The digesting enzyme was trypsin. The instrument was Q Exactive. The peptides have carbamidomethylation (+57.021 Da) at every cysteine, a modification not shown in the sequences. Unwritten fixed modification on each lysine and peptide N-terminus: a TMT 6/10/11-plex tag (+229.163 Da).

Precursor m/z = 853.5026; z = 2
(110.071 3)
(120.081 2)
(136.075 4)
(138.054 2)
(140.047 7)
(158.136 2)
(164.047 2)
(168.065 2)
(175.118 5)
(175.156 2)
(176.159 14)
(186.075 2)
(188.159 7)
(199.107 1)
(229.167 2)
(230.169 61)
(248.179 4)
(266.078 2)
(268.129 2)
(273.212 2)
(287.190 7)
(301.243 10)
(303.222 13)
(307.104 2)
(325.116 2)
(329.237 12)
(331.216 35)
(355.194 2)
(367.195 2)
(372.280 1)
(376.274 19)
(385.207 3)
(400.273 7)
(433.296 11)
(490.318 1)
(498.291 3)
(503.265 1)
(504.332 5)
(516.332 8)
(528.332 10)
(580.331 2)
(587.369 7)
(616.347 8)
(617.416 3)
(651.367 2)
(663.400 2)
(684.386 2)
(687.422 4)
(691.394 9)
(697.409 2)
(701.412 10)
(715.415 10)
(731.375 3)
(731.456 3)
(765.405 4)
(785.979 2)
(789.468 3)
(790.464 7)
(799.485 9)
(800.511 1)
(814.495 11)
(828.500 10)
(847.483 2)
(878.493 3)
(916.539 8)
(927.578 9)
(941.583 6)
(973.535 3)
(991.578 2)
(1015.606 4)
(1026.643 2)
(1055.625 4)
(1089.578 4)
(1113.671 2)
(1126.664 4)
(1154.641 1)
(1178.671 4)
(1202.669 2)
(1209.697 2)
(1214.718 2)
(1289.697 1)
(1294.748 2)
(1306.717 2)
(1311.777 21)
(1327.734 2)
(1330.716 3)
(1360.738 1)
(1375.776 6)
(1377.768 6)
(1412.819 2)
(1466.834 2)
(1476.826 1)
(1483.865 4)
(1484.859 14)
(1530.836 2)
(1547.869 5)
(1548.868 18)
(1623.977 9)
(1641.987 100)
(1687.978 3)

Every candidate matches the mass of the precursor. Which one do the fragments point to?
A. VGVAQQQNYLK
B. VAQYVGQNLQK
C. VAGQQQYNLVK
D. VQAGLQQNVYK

B: VAQYVGQNLQK.

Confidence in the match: 0.99
Fragment ions: 376.274 y1+ +K, 504.332 y2+ +Q, 617.416 y3+ +L, 731.456 y4+ +N, 916.539 y6+ +GQ, 1015.606 y7+ +V, 1178.671 y8+ +Y, 1306.717 y9+ +Q, 1377.768 y10+ +A, 329.237 b1+ +V, 400.273 b2+ +A, 528.332 b3+ +Q, 691.394 b4+ +Y, 790.464 b5+ +V, 847.483 b6+ +G, 1089.578 b8+ +QN, 1202.669 b9+ +L, 1330.716 b10+ +Q, 1289.697 y9-NH3+, 1360.738 y10-NH3+, 301.243 a1+, 372.280 a2+, 663.400 a4+, 136.075 imm(Y), 230.169 tag ion